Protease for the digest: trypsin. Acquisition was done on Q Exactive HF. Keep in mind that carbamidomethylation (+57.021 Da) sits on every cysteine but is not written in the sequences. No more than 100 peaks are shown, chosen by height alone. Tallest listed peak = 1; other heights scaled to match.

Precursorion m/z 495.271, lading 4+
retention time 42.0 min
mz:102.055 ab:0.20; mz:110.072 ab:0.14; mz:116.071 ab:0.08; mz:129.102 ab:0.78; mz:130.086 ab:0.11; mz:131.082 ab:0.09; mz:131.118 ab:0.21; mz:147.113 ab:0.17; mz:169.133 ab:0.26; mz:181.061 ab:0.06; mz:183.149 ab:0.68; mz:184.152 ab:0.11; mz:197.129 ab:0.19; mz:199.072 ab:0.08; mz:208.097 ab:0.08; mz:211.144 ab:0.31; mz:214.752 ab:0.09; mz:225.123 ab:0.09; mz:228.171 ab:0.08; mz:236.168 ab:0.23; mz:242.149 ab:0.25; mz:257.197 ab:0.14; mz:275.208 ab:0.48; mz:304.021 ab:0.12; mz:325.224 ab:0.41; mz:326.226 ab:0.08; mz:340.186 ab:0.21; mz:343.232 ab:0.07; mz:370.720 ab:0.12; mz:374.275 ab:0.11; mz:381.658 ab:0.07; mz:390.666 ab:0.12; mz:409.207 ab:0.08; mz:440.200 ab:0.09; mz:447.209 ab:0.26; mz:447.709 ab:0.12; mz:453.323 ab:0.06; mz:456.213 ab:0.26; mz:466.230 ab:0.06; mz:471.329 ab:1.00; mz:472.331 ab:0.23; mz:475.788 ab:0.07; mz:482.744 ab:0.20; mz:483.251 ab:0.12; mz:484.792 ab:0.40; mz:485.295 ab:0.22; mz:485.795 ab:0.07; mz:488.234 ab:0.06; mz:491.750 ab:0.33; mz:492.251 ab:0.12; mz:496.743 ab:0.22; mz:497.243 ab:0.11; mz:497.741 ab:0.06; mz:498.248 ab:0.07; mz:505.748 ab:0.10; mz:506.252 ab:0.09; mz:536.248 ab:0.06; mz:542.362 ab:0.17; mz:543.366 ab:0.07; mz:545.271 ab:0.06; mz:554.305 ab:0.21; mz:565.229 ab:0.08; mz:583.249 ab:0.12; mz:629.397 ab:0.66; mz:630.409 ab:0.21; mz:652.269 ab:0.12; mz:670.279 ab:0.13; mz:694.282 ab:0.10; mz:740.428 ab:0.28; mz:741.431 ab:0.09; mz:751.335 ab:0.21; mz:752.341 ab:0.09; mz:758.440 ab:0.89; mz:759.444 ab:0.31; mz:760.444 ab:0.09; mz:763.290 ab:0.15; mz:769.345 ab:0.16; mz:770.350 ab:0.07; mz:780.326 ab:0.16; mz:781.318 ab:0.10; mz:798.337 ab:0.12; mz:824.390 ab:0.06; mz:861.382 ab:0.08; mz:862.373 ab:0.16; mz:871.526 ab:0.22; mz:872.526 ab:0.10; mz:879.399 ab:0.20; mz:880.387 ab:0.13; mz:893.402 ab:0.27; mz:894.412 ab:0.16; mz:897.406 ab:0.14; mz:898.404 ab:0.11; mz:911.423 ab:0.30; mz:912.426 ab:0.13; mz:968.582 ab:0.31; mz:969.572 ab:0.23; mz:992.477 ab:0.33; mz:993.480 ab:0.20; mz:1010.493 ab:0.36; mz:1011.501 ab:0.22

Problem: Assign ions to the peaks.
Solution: y1 = 147.113 | y2 = 275.208 | y3 = 374.275 | y4 = 471.329 | y4²⁺ = 236.168 | y5 = 542.362 | y6 = 629.397 | y7 = 758.440 | y8 = 871.526 | y9 = 968.582 | y9²⁺ = 484.792 | b2 = 242.149 | b7 = 824.390 | b8 = 911.423 | b8²⁺ = 456.213 | b9 = 1010.493 | b9²⁺ = 505.748 | y1-H2O = 129.102 | y1-NH3 = 130.086 | y2-H2O = 257.197 | y7-H2O = 740.428 | y7-H2O²⁺ = 370.720 | y9-H2O²⁺ = 475.788 | b2-NH3 = 225.123 | b8-H2O = 893.402 | b8-H2O²⁺ = 447.209 | b9-H2O = 992.477 | b10-H2O²⁺ = 545.271 | internal VP-CO = 169.133 | internal PI-CO = 183.149 | internal VP = 197.129 | internal PI = 211.144 | internal VK = 228.171 | internal PVK = 325.224 | internal PIE = 340.186 | imm E = 102.055 | imm H = 110.072 | internal PI-CO M+1 = 184.152 | internal PVK M+1 = 326.226 | b8-H2O²⁺ M+1 = 447.709 | y4 M+1 = 472.331 | y9²⁺ M+1 = 485.295 | y9²⁺ M+2 = 485.795 | b9²⁺ M+1 = 506.252 | y5 M+1 = 543.366 | y7-H2O M+1 = 741.431 | y7 M+1 = 759.444 | y7 M+2 = 760.444 | y8 M+1 = 872.526 | b8-H2O M+1 = 894.412 | b8 M+1 = 912.426 | b9-H2O M+1 = 993.480 | b9 M+1 = 1011.501

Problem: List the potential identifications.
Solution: IQSQHTESVPIESAPVKK, high, 99%

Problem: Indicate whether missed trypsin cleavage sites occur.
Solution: 1 skipped, after K17.

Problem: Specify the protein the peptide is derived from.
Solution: ABC transporter ATP-binding protein (HCBAA847_1352, A0AAI8MJE1), residues 569 to 586.

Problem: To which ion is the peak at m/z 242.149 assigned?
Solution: m/z 242.149 is identified as b2, representing the first 2 residues (IQ), charge 1+.